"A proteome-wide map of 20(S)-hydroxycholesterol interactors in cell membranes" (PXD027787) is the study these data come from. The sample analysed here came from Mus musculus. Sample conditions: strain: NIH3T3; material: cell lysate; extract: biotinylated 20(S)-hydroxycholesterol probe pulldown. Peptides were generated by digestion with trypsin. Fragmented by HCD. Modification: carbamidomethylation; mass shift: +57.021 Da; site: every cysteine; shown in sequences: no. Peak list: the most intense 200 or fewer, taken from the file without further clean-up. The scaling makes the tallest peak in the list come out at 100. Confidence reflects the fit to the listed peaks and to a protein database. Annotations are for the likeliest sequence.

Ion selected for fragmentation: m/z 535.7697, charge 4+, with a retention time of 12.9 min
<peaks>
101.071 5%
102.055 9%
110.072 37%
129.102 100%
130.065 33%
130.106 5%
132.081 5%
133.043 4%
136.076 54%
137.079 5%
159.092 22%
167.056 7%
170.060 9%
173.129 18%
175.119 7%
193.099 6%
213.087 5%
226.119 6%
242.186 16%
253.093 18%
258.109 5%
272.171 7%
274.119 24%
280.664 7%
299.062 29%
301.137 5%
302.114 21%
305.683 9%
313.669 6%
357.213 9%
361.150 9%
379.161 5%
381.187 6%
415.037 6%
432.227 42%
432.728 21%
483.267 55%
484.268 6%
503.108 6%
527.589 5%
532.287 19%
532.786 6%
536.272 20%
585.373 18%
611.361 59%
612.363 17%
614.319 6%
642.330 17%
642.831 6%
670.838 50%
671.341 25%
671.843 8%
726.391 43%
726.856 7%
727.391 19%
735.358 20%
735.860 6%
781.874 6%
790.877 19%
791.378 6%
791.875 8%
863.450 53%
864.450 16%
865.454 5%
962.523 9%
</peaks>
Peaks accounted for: 175.119: y1, 272.171: y2, 483.267: y4, 611.361: y5, 726.391: y6, 863.450: y7, 432.227: y7^2, 962.523: y8, 532.287: y9^2, 642.330: y11^2, 670.838: y12^2, 735.358: y13^2, 242.186: b2, 357.213: b3, 790.877: y14-NH3^2, 253.093: internal HD, 258.109: internal QE, 274.119: internal DW-CO, 302.114: internal DW, 379.161: internal GGYT, 381.187: internal HDK, 101.071: Q immonium, 102.055: E immonium, 110.072: H immonium, 136.076: Y immonium, 159.092: W immonium, 137.079: Y immonium M+1, 432.728: y7^2 M+1, 484.268: y4 M+1, 532.786: y9^2 M+1, 612.363: y5 M+1, 642.831: y11^2 M+1, 671.341: y12^2 M+1, 671.843: y12^2 M+2, 727.391: y6 M+1, 735.860: y13^2 M+1, 791.378: y14-NH3^2 M+1, 791.875: y14-NH3^2 M+2, 864.450: y7 M+1, 865.454: y7 M+2
Proposed peptide: LKDWQEGGYTVHDKPNPR
Reliability: secure, 99%
Error: -0.0 ppm
Bond coverage: 13 of 17
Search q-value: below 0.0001
Protein match: Long-chain-fatty-acid--CoA ligase 4 (Acsl4, Q9QUJ7)
Order taken from the database: L1-K2, W4-Q5, G8-Y9, P15-N16